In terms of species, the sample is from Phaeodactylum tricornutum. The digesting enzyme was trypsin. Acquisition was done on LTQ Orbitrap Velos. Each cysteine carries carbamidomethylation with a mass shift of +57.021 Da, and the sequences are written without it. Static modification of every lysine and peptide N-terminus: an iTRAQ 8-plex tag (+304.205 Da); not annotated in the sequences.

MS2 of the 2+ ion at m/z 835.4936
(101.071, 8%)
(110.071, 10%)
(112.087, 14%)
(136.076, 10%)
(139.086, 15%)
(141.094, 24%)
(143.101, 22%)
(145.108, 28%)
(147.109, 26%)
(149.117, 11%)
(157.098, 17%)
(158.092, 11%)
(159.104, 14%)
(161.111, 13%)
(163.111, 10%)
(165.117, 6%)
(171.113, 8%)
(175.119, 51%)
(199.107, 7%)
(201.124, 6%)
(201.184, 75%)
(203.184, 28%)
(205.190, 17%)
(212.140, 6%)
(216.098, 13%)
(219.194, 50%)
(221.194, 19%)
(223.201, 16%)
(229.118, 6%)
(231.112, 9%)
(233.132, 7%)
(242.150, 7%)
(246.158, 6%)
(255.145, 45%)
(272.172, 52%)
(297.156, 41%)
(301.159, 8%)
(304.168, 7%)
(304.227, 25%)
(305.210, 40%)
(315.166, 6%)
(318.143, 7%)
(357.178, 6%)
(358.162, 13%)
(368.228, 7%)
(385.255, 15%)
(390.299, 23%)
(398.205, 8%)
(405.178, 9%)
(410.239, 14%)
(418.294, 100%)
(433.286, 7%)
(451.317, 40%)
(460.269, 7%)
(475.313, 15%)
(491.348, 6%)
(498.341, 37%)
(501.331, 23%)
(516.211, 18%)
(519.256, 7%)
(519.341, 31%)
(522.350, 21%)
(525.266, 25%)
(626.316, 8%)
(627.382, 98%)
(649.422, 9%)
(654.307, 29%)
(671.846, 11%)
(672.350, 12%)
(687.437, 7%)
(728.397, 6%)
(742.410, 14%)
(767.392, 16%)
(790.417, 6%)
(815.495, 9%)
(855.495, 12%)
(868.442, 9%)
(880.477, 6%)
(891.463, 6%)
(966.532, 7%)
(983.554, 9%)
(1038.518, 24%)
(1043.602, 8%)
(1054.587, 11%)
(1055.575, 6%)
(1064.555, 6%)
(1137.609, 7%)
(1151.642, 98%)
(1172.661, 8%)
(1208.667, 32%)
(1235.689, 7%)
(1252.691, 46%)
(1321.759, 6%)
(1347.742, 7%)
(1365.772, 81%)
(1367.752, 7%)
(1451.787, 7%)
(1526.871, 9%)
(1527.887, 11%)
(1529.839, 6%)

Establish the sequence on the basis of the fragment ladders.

Precursor (2+) at m/z 835.4936: neutral mass 1668.973 Da.

y ladder from the C-terminus, baseline water + proton = 19.018:
y1 175.119: +156.101 = R
y2 272.172: +97.053 = P
y3 385.255: +113.083 = L/I
y4 498.341: +113.086 = L/I
y5 627.382: +129.041 = E
y6 742.410: +115.028 = D
y7 855.495: +113.085 = L/I
y8 983.554: +128.059 = Q
y9 1054.587: +71.033 = A
y10 1151.642: +97.055 = P
y11 1252.691: +101.049 = T
Beyond the last y ion, up to the whole peptide (MH+): 417.29 = L/I with the terminal +304.21

b series, read from the N-terminus, starting from a proton (1.007):
b1 418.294: +417.287 = L/I with the terminal +304.21
b2 519.341: +101.047 = T
b4 687.437: +168.096 = a mass that would fit A + P
b5 815.495: +128.058 = Q
b7 1043.602: +228.107 = a mass that would fit D + L/I, or E + V, or M + P

The matched peptide is LTPAQLDEILPR, calculated mass 1668.972 Da. The ladders do not distinguish L from I.

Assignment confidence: very strong
Annotated peaks:
175.119	y1 +R
272.172	y2 +P
385.255	y3 +L
498.341	y4 +I
627.382	y5 +E
742.410	y6 +D
855.495	y7 +L
983.554	y8 +Q
1054.587	y9 +A
1151.642	y10 +P
1252.691	y11 +T
418.294	b1 +L
519.341	b2 +T
687.437	b4 +PA
815.495	b5 +Q
1043.602	b7 +LD
158.092	y1-NH3
255.145	y2-NH3
368.228	y3-NH3
966.532	y8-NH3
501.331	b2-H2O
390.299	a1
491.348	a2
297.156	int(PAQ)
357.178	int(QLD)
358.162	int(LDE)
398.205	int(TPAQ)
410.239	int(PAQL)
525.266	int(PAQLD)
654.307	int(PAQLDE)
101.071	immonium Q
112.087	immonium R-NH3